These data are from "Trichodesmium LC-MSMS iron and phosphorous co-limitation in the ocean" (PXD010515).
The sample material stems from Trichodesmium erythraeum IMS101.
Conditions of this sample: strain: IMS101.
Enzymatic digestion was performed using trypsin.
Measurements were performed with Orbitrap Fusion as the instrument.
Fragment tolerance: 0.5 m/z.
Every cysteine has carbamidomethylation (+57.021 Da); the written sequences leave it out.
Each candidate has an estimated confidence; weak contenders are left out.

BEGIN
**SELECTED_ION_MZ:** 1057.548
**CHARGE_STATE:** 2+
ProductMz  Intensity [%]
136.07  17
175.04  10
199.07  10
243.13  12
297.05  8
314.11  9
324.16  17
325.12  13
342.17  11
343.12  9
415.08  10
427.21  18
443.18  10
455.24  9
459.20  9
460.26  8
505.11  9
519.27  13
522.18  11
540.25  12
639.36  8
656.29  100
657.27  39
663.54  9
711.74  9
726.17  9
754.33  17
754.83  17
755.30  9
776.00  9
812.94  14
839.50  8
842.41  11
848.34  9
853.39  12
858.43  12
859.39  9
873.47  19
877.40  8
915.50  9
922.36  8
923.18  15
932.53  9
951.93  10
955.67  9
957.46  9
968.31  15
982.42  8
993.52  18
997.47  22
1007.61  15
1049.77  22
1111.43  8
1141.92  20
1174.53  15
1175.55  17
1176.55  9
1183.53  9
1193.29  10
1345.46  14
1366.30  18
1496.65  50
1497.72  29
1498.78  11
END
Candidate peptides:
#1 QNVYLPSEILVSDPQQQR (prob. 99%)
PTMs: none
Backbone bonds with an ion: 10 of 17
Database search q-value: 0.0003
From protein: Pyrroline-5-carboxylate reductase (proC, Q10V93)
Observed mass: 2113.081 Da
Residues the ladder does not order: P6-E8, S12-D13, P14-Q17
Assignments:
136.07 → imm(Y)
175.04 → y1
243.13 → b2
314.11 → a3
324.16 → b3-H2O
342.17 → b3
505.11 → b4
639.36 → y5-NH3
656.29 → y5
657.27 → y5 M+1
754.33 → y6-NH3
858.43 → y7
859.39 → y7 M+1
957.46 → y8
993.52 → y17++
1183.53 → y10
1496.65 → y13
1497.72 → y13 M+1